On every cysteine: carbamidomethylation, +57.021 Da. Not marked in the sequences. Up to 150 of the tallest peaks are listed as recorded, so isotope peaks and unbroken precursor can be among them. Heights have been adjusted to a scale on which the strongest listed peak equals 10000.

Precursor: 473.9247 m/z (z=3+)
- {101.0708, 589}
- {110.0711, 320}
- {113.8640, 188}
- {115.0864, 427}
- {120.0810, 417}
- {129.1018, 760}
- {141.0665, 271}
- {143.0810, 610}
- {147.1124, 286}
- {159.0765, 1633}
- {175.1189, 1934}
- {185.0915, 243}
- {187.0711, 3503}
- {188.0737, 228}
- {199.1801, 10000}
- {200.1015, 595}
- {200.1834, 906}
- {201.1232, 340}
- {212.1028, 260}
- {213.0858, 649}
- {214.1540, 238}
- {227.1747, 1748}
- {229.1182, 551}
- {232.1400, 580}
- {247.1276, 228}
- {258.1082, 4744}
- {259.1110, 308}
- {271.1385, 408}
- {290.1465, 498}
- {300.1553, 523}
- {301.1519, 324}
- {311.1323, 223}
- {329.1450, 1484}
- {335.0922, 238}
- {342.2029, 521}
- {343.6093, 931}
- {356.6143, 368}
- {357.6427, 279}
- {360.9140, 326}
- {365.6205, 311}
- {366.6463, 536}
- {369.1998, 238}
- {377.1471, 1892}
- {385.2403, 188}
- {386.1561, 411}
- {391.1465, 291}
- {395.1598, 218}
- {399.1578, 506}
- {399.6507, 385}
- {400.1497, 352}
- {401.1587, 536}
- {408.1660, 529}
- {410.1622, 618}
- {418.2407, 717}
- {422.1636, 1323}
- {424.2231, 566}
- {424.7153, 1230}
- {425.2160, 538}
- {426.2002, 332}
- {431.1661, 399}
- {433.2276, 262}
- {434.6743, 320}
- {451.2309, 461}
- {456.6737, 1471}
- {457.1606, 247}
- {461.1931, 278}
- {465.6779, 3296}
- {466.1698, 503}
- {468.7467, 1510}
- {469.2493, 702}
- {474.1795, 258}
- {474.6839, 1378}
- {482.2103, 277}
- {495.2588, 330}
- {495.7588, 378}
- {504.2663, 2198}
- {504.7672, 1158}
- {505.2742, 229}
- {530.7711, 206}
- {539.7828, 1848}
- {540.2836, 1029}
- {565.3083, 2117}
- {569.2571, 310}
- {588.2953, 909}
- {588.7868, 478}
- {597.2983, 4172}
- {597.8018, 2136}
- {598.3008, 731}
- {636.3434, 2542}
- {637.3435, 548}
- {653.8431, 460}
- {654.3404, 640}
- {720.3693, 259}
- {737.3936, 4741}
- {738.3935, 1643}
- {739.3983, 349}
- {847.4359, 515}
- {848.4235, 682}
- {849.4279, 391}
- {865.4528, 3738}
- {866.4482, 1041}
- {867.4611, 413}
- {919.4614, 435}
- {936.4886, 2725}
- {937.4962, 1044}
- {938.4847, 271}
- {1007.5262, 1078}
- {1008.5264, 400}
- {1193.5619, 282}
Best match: LIDAAAQTAFKDR
Posterior probability: 99%
Mods: none
Molecular formula: C62H102N18O20
Error: +0.3 ppm
Bonds covered: 12 of 12
Protein: DinB-like domain-containing protein (BATR1942_13330, A0ABM5M0Q0)
Protein's organism: Bacillus atrophaeus
Neutral mass: 1418.752 Da
Peak labels:
mz,ion
101.0708,immonium Q
115.0864,internal-AA-CO
120.0810,immonium F
143.0810,internal-AA
159.0765,internal-DA-CO
175.1189,y(1)
187.0711,internal-DA
188.0737,internal-DA iso1
199.1801,a(2)
200.1015,internal-AQ
200.1834,a(2) iso1
201.1232,internal-ID-CO
227.1747,b(2)
229.1182,internal-ID
258.1082,internal-DAA
259.1110,internal-DAA iso1
271.1385,internal-AAQ
290.1465,y(2)
300.1553,internal-IDA
301.1519,internal-AQT
329.1450,internal-DAAA
342.2029,b(3)
369.1998,y(6)++
418.2407,y(3)
424.2231,y(7)-H2O++
424.7153,y(7)-NH3++
425.2160,y(7)-NH3++ iso1
433.2276,y(7)++
468.7467,y(8)++
469.2493,y(8)++ iso1
495.2588,y(9)-H2O++
495.7588,y(9)-H2O++ iso1
504.2663,y(9)++
504.7672,y(9)++ iso1
539.7828,y(10)++
540.2836,y(10)++ iso1
565.3083,y(4)
588.2953,y(11)-H2O++
588.7868,y(11)-NH3++
597.2983,y(11)++
597.8018,y(11)++ iso1
598.3008,y(11)++ iso2
636.3434,y(5)
637.3435,y(5) iso1
653.8431,y(12)++
654.3404,y(12)++ iso1
720.3693,y(6)-NH3
737.3936,y(6)
738.3935,y(6) iso1
739.3983,y(6) iso2
847.4359,y(7)-H2O
848.4235,y(7)-NH3
849.4279,y(7)-NH3 iso1
865.4528,y(7)
919.4614,y(8)-NH3
936.4886,y(8)
937.4962,y(8) iso1
1007.5262,y(9)
1008.5264,y(9) iso1

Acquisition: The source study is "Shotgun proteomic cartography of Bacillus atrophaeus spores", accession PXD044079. Sample origin: Bacillus atrophaeus ATCC 9372. Conditions of this sample: strain: ATCC 9372; material: spores; extract: SDS-PAGE single band, trypsin digest. The proteins had been digested by trypsin. Spectra were acquired on Q Exactive HF.